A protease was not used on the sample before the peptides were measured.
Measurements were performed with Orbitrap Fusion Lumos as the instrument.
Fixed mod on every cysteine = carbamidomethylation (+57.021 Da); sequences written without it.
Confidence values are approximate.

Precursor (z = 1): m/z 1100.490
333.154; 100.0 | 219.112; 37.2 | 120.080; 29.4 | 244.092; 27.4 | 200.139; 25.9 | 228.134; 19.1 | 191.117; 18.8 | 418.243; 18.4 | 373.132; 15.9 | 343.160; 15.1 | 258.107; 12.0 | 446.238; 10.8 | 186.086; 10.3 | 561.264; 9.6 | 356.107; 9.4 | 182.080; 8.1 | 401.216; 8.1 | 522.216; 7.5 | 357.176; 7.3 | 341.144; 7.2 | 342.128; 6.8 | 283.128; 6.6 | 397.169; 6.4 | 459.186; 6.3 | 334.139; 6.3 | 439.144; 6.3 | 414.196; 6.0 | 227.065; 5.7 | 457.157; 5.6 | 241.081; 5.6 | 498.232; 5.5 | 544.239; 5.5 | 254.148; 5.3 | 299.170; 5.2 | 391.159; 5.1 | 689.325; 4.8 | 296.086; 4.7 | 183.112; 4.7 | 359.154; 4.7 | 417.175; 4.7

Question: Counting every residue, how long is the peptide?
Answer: Its length is 9 residues.

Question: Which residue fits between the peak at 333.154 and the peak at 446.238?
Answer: The step is 113.084; leucine or isoleucine (L/I) has residue mass 113.084 and matches it.

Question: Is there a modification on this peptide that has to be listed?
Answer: No, none.

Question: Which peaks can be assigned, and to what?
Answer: 333.15: b3 | 219.11: b2 | 120.08: F immonium | 244.09: int. DQ | 200.14: int. NI-CO | 228.13: int. NI | 191.12: a2 | 418.24: a4 | 373.13: int. DQE | 343.16: int. NID | 258.11: int. QE | 446.24: b4 | 186.09: int. AN | 561.26: b5 | 182.08: y1 | 522.22: y4-H2O | 357.18: int. IDQ | 341.14: int. QET-H2O | 283.13: y2 | 414.20: int. ANID | 544.24: b5-NH3 | 299.17: int. ANI | 689.33: b6 | 359.15: int. QET

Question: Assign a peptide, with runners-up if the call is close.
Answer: FANIDQETY
Confidence: high, 99%

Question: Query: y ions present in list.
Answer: y1 and y2.

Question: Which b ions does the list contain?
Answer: b2, b3, b4, b5 and b6.

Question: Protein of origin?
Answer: Protein-tyrosine kinase 2-beta (PTK2B, Q14289, Homo sapiens), residues 257 to 265.

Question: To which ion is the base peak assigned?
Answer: m/z: 333.154 | Ion: b3 | Description: the first 3 residues (FAN), charge 1+